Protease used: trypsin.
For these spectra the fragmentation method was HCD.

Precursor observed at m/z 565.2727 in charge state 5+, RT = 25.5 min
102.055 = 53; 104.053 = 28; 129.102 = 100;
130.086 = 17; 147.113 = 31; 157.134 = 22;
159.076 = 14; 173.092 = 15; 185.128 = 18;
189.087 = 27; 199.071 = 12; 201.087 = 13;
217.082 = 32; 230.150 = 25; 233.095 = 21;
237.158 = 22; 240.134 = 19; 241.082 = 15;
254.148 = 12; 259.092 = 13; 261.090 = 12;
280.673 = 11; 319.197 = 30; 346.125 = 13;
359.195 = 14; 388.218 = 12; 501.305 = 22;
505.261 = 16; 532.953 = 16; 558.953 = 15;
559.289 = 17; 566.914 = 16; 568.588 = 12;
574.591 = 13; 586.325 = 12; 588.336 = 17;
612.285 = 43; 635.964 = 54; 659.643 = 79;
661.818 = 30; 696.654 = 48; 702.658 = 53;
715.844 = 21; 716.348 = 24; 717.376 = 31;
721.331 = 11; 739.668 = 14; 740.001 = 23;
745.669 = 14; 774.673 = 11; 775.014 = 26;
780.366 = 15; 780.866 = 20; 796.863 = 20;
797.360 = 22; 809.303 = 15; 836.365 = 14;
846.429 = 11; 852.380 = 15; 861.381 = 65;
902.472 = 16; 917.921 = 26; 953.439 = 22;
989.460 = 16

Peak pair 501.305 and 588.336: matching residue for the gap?
A difference of 87.031 is observed; it matches serine (S), residue mass 87.032.

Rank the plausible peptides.
* TKTGISEEAAIEENKRNDDSEADTAK	99%

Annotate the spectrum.
immonium E (102.055), y_1-H2O (129.102), y_1-NH3 (130.086), y_1 (147.113), int AI-CO (157.134), int TG (159.076), int TA (173.092), int AI (185.128), int SE-CO (189.087), int SE-H2O (199.071), int EA (201.087), int SE (217.082), b_2 (230.150), int EE-H2O (241.082), int EE (259.092), y_3 (319.197), int SEE (346.125), b_7++ (359.195), b_4 (388.218), b_5 (501.305), y_5 (505.261), y_15+++ (574.591), b_6 (588.336), y_16+++ (612.285), y_17+++ (635.964), y_18+++ (659.643), y_19+++ (702.658), b_7 (717.376), y_7 (721.331), y_20+++ (745.669), y_21+++ (774.673), y_21+++ isotope (775.014), y_14++ (796.863), y_14++ isotope (797.360), y_8 (836.365), b_8 (846.429), y_15-H2O++ (852.380), y_15++ (861.381), y_16++ (917.921), y_17++ (953.439)

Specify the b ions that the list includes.
b2, b4, b5, b6, b7 and b8.

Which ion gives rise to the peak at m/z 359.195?
The signal at m/z 359.195 corresponds to b_7++, namely the first 7 residues (TKTGISE), charge 2+.